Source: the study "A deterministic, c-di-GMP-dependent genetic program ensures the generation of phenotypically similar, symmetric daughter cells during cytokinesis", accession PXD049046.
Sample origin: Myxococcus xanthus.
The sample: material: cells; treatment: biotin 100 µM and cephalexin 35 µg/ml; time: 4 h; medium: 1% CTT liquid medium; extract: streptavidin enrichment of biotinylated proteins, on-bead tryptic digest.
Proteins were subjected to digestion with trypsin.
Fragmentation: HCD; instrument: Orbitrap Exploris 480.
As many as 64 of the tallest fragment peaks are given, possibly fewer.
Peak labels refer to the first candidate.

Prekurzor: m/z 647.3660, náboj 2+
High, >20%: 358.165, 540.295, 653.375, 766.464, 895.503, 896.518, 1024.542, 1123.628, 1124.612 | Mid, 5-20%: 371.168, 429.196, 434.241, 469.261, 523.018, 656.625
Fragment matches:
* 469.261 = y3 +FFR
* 540.295 = y4 +A
* 653.375 = y5 +I
* 766.464 = y6 +I
* 895.503 = y7 +E
* 1024.542 = y8 +E
* 1123.628 = y9 +V
* 358.165 = internal VEE
* 429.196 = internal AVEE
Candidate: VAVEEIIAFFR (0.99)
Chemical formula: C62H96N14O16
Precursor error: +3.5 ppm
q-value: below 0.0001
Protein match: Zf-TFIIB domain-containing protein (HNV28_35655, A0A7Y4IQT5)
Organism: Myxococcus xanthus
Measured neutral mass: 1292.717 Da
Stretches of unproven order: V1-A2, F9-R11